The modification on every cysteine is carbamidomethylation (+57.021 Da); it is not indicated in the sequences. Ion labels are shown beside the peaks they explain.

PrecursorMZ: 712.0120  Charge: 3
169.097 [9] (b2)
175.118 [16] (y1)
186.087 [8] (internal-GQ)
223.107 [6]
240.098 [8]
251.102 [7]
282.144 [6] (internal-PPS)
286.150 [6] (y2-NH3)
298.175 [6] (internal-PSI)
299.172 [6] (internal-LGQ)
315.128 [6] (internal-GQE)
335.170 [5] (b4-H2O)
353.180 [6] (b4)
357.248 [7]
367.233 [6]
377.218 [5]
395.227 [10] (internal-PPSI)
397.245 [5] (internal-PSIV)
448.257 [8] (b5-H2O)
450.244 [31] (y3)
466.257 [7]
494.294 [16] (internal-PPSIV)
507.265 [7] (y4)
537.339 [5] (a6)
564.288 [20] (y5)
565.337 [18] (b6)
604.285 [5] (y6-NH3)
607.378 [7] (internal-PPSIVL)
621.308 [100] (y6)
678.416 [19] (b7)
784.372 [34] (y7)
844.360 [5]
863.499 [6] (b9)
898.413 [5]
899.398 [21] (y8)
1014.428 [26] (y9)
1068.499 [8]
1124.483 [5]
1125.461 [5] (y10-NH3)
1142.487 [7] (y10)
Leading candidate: APPSIVLGQEQDN(+0.98)YGGGFQR (prob. 98%)
Modifications: deamidation on N13; Monoisotopic mass: 2133.0127 Da; Precursor error: +0.7 ppm; Backbone bonds with an ion: 14 of 19; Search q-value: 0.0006; Precursor neutral mass: 2133.014 Da; Order taken from the database: A1-P2, P3-S4, I5-V6, G8-Q9, F18-Q19

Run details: The digest was prepared with trypsin. Instrument for these spectra: Q Exactive Plus.